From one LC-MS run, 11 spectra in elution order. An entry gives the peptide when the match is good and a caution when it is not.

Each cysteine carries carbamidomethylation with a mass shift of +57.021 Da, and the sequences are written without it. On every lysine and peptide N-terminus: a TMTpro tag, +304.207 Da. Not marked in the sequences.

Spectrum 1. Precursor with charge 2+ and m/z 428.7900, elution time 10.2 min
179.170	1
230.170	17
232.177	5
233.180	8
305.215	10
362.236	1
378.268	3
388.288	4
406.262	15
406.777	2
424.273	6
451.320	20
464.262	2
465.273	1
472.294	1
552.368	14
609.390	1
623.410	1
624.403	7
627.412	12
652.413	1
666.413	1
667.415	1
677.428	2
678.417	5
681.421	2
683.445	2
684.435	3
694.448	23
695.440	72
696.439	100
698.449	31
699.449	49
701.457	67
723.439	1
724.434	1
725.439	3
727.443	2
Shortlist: none found

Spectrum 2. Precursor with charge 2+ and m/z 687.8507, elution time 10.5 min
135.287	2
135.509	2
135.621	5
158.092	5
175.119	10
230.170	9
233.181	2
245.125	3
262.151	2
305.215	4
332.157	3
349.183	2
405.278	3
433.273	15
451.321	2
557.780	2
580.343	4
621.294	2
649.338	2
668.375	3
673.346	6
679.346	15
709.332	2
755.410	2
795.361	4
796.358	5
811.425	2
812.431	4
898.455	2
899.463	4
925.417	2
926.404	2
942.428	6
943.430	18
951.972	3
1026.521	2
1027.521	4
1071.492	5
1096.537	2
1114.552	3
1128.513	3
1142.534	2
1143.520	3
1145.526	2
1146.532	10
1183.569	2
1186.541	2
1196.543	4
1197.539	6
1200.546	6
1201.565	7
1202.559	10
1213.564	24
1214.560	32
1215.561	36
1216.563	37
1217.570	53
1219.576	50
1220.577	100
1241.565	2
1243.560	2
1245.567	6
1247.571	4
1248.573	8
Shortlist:
- QFSGSSSQSR - toss-up
- FQSGSSSQSR - long shot
- FQSGSSQSSR - long shot
Explained peaks (best match): 158.092: y1-NH3, 175.119: y1, 245.125: y2-NH3, 262.151: y2, 305.215: tag ion, 405.278: a1, 433.273: b1, 580.343: b2, 795.361: y8, 811.425: b5, 898.455: b6, 942.428: y9

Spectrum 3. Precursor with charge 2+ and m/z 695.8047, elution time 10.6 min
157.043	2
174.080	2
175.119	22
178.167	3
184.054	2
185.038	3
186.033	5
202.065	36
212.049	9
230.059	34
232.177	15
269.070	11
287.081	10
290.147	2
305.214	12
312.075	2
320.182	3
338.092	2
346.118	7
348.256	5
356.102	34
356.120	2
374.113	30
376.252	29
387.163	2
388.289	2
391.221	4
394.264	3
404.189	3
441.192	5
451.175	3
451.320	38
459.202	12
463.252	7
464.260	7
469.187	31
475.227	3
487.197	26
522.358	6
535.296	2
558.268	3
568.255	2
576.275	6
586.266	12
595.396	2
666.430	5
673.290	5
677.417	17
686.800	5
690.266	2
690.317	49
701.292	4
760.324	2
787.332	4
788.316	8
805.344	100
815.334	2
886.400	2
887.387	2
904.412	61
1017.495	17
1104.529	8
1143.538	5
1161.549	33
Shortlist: no reliable match

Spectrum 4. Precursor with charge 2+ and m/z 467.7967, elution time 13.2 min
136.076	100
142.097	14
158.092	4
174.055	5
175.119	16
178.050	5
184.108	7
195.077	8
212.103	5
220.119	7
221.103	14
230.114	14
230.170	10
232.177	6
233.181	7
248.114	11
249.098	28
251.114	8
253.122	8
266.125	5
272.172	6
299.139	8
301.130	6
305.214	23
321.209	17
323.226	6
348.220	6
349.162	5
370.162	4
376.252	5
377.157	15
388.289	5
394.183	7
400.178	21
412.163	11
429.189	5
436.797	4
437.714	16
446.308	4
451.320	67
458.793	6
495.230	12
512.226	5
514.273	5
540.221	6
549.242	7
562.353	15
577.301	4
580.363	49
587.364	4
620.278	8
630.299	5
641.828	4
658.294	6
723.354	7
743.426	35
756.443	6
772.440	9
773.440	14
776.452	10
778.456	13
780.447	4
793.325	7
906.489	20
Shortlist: unidentified

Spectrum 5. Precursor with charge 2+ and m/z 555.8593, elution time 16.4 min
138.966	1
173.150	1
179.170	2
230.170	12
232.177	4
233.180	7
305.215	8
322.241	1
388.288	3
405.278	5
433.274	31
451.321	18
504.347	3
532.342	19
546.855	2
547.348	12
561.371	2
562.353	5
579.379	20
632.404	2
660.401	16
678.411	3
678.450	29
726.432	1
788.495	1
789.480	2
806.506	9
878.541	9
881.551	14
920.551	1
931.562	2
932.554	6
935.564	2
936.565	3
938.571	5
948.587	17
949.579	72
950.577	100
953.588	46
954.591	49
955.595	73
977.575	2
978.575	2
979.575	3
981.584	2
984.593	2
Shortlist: no confident match

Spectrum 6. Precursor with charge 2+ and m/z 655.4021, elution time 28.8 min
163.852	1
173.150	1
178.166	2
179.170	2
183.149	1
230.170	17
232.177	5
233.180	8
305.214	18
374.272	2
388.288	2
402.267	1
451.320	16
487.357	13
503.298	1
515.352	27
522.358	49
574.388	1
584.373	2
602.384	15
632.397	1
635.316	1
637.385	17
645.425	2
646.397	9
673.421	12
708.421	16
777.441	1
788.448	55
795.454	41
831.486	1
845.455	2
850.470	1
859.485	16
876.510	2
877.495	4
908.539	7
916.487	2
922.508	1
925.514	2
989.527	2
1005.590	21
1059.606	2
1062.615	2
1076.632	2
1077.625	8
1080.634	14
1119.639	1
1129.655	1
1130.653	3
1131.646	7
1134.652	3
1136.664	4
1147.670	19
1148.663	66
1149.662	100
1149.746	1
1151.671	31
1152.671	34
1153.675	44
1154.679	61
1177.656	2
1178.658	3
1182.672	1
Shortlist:
- PISADAK - very likely
Modifications: only the fixed ones
Monoisotopic mass: 1308.7898 Da
Explained peaks: 305.214: tag ion, 374.272: a1, 402.267: b1, 451.320: y1, 487.357: a2, 515.352: b2, 522.358: y2, 574.388: a3, 584.373: b3-H2O, 602.384: b3, 637.385: y3, 645.425: a4, 646.397: p-H2O^2, 673.421: b4, 708.421: y4, 777.441: y5-H2O, 788.448: b5, 795.454: y5, 831.486: a6, 859.485: b6, 908.539: y6

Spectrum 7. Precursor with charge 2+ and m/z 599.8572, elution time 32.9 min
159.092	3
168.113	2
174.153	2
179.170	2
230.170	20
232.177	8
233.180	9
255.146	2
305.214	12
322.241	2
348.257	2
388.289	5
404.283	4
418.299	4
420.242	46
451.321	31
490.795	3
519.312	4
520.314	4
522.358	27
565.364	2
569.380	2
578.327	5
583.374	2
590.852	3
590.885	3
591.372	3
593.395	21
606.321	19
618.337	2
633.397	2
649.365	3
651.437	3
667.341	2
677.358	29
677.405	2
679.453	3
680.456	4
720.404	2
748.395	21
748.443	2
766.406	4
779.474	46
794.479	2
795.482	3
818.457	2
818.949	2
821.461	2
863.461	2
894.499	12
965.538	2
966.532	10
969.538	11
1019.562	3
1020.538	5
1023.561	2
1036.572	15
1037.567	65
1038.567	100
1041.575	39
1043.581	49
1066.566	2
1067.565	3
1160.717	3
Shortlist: unidentified

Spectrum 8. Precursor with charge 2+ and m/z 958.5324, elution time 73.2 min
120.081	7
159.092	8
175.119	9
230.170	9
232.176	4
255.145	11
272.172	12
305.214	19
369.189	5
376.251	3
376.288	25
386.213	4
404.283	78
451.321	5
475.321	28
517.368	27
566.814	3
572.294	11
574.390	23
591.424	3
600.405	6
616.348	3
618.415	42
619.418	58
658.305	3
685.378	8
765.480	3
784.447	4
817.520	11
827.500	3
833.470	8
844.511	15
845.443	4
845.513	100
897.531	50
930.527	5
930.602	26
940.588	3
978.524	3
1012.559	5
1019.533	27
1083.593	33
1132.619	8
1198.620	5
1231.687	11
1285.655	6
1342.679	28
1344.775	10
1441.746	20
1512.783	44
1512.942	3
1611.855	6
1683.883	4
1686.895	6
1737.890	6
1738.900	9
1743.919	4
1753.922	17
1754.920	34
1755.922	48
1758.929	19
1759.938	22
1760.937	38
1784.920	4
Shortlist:
- VAVGSDADLVIWNPR - near certain
Modifications: only the fixed ones
Monoisotopic mass: 1915.0488 Da
Explained peaks: 159.092: imm W, 175.119: y1, 255.145: y2-NH3, 272.172: y2, 305.214: tag ion, 369.189: y3-NH3, 376.288: a1, 386.213: y3, 404.283: b1, 475.321: b2, 572.294: y4, 574.390: b3, 685.378: y5, 784.447: y6, 833.470: b6, 897.531: y7, 1012.559: y8, 1019.533: b8, 1083.593: y9, 1132.619: b9, 1198.620: y10, 1231.687: b10, 1285.655: y11, 1342.679: y12, 1344.775: b11, 1441.746: y13, 1512.783: y14

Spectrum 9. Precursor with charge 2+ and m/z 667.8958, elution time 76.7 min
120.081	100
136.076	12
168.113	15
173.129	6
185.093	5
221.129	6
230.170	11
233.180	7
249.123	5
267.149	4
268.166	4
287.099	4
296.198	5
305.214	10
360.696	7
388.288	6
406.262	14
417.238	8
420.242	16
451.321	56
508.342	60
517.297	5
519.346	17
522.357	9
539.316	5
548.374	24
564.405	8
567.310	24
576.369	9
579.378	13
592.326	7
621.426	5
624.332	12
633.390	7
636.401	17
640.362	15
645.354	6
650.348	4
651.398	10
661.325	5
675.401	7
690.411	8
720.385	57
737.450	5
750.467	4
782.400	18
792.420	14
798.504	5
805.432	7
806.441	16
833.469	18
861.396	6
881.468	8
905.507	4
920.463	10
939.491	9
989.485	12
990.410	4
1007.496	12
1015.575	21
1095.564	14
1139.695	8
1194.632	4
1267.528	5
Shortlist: unidentified

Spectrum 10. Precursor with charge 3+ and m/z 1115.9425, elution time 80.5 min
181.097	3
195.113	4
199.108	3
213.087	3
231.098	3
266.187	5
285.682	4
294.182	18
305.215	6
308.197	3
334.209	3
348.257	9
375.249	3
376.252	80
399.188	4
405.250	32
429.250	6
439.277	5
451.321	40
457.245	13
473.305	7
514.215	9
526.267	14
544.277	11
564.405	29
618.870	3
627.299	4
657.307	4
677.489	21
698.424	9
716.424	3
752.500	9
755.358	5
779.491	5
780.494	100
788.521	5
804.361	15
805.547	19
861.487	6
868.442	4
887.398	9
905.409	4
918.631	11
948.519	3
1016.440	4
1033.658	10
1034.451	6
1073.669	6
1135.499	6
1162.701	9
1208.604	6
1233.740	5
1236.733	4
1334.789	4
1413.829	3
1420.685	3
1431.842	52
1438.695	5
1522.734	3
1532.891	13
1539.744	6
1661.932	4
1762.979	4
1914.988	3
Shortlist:
- APPPLPPVYSMETETPTAEDIQLLK - near certain
Modifications: only the fixed ones
Monoisotopic mass: 3344.8075 Da
Explained peaks: 181.097: internal TP-H2O, 195.113: internal PP, 199.108: internal TP, 213.087: internal ET-H2O, 231.098: internal ET, 294.182: internal PPV, 305.215: tag ion, 308.197: internal PPL, 348.257: a1, 376.252: b1, 399.188: internal PTAE, 405.250: internal PPPL, 451.321: y1, 457.245: internal PPVY, 473.305: b2, 514.215: internal PTAED, 544.277: internal PPVYS, 564.405: y2, 627.299: internal PTAEDI, 677.489: y3, 716.424: y10^2, 752.500: a5, 780.494: b5, 788.521: y4-NH3, 805.547: y4, 918.631: y5, 1033.658: y6, 1073.669: b8, 1162.701: y7, 1233.740: y8, 1236.733: b9, 1334.789: y9, 1413.829: y10-H2O, 1431.842: y10, 1532.891: y11, 1661.932: y12, 1762.979: y13, 1914.988: b15

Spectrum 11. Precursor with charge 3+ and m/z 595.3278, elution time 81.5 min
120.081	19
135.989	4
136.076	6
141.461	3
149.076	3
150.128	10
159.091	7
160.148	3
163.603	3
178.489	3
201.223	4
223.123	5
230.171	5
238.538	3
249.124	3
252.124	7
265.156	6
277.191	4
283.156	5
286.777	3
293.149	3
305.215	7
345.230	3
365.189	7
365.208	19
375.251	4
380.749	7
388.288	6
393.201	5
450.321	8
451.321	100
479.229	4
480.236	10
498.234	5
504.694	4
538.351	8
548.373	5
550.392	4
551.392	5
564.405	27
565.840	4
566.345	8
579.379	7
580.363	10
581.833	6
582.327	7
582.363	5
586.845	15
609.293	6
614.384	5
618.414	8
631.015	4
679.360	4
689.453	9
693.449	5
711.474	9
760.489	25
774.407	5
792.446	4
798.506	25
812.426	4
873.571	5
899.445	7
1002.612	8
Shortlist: no peptide assigned

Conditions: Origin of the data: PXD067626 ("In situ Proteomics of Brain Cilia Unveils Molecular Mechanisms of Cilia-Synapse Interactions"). Material from Mus musculus was analysed. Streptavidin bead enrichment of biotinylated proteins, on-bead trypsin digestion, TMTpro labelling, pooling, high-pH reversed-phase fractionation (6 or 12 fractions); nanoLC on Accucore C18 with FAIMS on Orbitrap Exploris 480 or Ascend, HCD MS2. The sample: extract: streptavidin-enriched biotinylated proteins; fraction: fraction 6. Enzyme: trypsin. The method of fragmentation was HCD.